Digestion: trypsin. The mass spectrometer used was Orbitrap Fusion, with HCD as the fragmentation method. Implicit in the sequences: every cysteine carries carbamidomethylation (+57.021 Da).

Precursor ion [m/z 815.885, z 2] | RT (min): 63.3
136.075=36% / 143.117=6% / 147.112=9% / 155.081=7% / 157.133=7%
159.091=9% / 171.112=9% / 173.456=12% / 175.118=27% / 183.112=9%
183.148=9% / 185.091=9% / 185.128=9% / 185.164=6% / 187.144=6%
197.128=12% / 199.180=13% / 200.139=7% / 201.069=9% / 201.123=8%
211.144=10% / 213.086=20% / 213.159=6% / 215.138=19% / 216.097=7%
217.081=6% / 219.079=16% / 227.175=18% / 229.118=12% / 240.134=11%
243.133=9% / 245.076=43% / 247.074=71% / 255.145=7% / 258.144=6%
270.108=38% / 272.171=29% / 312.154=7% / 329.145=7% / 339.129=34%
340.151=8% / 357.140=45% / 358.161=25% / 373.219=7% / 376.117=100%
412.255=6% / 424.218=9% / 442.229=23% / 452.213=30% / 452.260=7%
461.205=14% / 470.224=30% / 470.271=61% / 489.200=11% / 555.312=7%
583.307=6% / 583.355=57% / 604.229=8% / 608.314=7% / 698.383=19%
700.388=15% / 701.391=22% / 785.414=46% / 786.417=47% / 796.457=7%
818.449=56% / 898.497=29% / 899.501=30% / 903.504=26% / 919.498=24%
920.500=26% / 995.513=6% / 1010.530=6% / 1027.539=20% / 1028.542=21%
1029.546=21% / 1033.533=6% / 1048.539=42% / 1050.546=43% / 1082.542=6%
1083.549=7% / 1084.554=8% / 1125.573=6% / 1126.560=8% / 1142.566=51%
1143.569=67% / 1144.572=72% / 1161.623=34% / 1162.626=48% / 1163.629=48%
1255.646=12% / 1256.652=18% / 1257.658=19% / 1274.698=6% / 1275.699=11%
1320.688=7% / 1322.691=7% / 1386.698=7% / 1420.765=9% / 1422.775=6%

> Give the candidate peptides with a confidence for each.
MDEIDELSDLPTPR
Confidence: 99%
Lower-ranked matches: nothing close

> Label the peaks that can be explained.
* 175.118 = y1
* 219.079 = a2
* 247.074 = b2
* 255.145 = y2-NH3
* 272.171 = y2
* 340.151 = internal DEI-H2O
* 358.161 = internal DEI
* 373.219 = y3
* 376.117 = b3
* 452.260 = y4-H2O
* 461.205 = a4
* 470.271 = y4
* 489.200 = b4
* 583.355 = y5
* 604.229 = b5
* 698.383 = y6
* 785.414 = y7
* 786.417 = y7 isotope
* 898.497 = y8
* 899.501 = y8 isotope
* 1027.539 = y9
* 1028.542 = y9 isotope
* 1029.546 = y9 2nd isotope
* 1142.566 = y10
* 1143.569 = y10 isotope
* 1144.572 = y10 2nd isotope
* 1255.646 = y11
* 1256.652 = y11 isotope
* 1257.658 = y11 2nd isotope